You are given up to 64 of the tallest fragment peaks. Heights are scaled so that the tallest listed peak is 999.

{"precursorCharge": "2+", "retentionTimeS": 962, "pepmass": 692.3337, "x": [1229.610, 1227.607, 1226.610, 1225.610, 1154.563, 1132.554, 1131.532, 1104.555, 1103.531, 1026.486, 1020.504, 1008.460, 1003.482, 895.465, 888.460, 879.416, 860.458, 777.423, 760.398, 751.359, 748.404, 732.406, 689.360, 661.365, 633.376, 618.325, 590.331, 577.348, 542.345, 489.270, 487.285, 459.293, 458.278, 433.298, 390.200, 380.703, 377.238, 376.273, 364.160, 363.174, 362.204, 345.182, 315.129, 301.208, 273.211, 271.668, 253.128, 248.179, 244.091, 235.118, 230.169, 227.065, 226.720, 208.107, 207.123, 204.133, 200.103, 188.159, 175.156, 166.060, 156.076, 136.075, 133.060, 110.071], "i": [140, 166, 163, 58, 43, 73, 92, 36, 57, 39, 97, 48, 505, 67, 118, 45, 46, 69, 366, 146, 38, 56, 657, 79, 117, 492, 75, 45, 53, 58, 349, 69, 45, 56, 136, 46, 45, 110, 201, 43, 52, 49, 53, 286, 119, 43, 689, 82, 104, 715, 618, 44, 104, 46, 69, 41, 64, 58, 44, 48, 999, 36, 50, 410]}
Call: (+229.16)-AWMAAQDQPH
P(correct): 99%
Modifications: a TMT 6/10/11-plex tag on the N-terminus
Formula: C58[13C]4H91N16[15N]O17S
Precursor error: -5.5 ppm
Matched intensity: 74%
Protein's organism: Arabidopsis thaliana
Cleavage: one end was not made by the enzyme
Labelled peaks: 156.08 = y1, 235.12 = y2-H2O, 253.13 = y2, 689.36 = b4, 230.17 = tag ion, 1003.48 = b7, 618.33 = b3, 110.07 = imm H, 760.40 = b5, 487.29 = b2, 301.21 = b1, 364.16 = y3-NH3, 273.21 = a1, 888.46 = b6, 244.09 = internal-QD, 1131.53 = b8, 661.37 = a4, 590.33 = a3, 1132.55 = b8 M+1, 459.29 = a2, 200.10 = internal-AQ, 1103.53 = a8, 732.41 = a5, 315.13 = internal-AQD, 860.46 = a6, 363.17 = y3-H2O

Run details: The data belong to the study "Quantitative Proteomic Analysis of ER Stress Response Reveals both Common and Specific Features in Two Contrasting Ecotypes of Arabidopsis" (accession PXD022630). The sample material stems from Arabidopsis thaliana. Peptides were generated by digestion with trypsin. The peptide ions were fragmented by HCD; the mass spectrometer was Q Exactive.